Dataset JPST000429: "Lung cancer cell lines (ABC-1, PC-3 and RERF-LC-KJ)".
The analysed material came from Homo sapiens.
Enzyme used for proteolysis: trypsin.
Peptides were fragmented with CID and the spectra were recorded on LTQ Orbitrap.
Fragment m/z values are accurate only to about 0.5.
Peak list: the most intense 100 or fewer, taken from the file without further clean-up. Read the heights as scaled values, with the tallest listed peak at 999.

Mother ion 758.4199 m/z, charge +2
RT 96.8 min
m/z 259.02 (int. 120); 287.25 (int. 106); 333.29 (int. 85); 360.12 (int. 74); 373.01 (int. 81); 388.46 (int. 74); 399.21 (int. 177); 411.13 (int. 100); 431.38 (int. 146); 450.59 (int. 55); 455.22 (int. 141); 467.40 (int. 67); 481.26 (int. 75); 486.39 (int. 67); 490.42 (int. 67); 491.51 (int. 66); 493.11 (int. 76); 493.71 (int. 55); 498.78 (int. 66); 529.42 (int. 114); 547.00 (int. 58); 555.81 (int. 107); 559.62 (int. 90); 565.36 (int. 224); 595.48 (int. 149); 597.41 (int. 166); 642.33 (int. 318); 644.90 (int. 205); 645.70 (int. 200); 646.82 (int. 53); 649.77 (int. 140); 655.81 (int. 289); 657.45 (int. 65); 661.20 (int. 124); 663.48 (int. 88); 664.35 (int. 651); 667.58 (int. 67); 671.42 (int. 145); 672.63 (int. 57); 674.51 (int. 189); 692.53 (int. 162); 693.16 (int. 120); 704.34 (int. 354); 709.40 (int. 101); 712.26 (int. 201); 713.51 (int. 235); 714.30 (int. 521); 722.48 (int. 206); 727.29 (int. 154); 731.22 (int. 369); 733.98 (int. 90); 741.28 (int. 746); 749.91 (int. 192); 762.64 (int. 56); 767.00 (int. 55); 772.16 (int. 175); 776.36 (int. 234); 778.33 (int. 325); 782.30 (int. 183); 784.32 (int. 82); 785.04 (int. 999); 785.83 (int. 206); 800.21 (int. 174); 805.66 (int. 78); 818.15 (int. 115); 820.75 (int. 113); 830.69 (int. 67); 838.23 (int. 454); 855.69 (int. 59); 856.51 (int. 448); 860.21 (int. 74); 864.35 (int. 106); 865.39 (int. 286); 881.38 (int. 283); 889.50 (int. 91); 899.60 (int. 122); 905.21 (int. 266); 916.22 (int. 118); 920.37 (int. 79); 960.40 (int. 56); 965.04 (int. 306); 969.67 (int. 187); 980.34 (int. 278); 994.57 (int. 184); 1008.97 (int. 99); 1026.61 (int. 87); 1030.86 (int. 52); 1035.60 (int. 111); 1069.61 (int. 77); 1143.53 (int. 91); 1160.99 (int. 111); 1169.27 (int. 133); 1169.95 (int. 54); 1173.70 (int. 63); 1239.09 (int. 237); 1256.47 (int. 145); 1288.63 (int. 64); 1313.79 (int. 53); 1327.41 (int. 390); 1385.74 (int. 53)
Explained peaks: y4 = 373.01; y5 = 486.39; b5 = 547.00; b6-H2O = 642.33; y7 = 714.30; b7 = 731.22; b8-H2O = 784.32; y8 = 785.04; y9 = 856.51; b9 = 916.22; y10 = 969.67; b11 = 1143.53; b12 = 1256.47; b13 = 1327.41
Candidates, best first:
#1 NTMSLLAANNLLAGL	high, 99%
Monoisotopic mass: 1514.8127 Da
Precursor error: +8.3 ppm
Share of listed intensity explained: 23%
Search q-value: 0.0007
Source protein: Glyoxylate reductase/hydroxypyruvate reductase (GRHPR, Q9UBQ7)
Organism: Homo sapiens
Observed mass: 1514.825 Da
Residues the ladder does not order: N1-L5, G14-L15